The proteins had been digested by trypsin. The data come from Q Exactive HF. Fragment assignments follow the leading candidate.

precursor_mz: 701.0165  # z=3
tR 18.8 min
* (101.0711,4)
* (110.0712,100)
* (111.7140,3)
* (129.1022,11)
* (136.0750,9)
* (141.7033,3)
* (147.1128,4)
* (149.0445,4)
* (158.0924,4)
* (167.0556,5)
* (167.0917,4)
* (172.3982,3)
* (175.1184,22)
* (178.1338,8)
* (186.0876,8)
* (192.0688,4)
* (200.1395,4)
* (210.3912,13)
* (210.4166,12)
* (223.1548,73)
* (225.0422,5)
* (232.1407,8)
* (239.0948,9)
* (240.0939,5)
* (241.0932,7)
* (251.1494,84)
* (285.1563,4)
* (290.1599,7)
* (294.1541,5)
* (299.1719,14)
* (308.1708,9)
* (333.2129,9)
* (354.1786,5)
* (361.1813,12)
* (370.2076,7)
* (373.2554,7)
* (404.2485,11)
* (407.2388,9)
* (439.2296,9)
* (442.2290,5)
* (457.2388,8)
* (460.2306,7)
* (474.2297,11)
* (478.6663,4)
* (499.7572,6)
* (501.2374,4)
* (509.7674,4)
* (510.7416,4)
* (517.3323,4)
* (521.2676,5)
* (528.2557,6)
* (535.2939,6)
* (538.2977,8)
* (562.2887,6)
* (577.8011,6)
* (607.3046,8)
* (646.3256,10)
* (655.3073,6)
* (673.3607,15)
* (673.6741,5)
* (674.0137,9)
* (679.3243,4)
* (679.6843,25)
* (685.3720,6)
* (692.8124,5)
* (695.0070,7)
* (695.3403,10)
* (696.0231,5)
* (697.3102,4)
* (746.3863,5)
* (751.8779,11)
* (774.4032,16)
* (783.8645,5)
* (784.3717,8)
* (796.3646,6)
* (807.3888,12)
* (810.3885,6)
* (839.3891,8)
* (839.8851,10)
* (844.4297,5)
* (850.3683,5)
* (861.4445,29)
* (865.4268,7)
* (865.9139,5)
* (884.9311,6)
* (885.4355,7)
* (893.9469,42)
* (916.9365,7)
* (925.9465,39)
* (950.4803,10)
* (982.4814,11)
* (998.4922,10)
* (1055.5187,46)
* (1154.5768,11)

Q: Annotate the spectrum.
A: 101.0711 (Q immonium), 110.0712 (H immonium), 158.0924 (y1-NH3), 175.1184 (y1), 186.0876 (internal-QG), 223.1548 (a2), 251.1494 (b2), 285.1563 (internal-GVQ), 290.1599 (b3-H2O), 294.1541 (internal-HVG), 308.1708 (b3), 373.2554 (y3), 407.2388 (b4), 474.2297 (b9(2+)), 499.7572 (y10(2+)), 528.2557 (y11(2+)), 535.2939 (b5), 577.8011 (y12(2+)), 646.3256 (y13(2+)), 655.3073 (b13-H2O(2+)), 673.3607 (y7), 679.6843 (parent-CH4SO(3+)), 695.0070 (parent-H2O(3+)), 695.3403 (parent-NH3(3+)), 746.3863 (b8-CH4SO), 751.8779 (y16-CH4SO(2+)), 774.4032 (y8), 783.8645 (y16(2+)), 784.3717 (y16(2+) M+1), 810.3885 (b8), 839.3891 (y17-NH3(2+)), 839.8851 (y17-NH3(2+) M+1), 844.4297 (y9-NH3), 861.4445 (y9), 893.9469 (y19-CH4SO(2+)), 916.9365 (y19-H2O(2+)), 925.9465 (y19(2+)), 982.4814 (y20(2+)), 998.4922 (y10), 1055.5187 (y11), 1154.5768 (y12)

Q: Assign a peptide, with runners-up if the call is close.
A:
1. HLGVQGAM(+15.99)HVGHSTGGGEVVR, very high, 99%

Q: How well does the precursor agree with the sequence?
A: Calc. m/z 701.0167, error -0.3 ppm.

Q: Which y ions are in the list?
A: y1, y3, y7, y8, y9, y10, y11, y12, y13, y16, y19 and y20.

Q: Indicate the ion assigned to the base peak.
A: m/z 110.0712 is assigned as H immonium, that is, the immonium ion of histidine.

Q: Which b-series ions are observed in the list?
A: b2, b3, b4, b5, b8 and b9.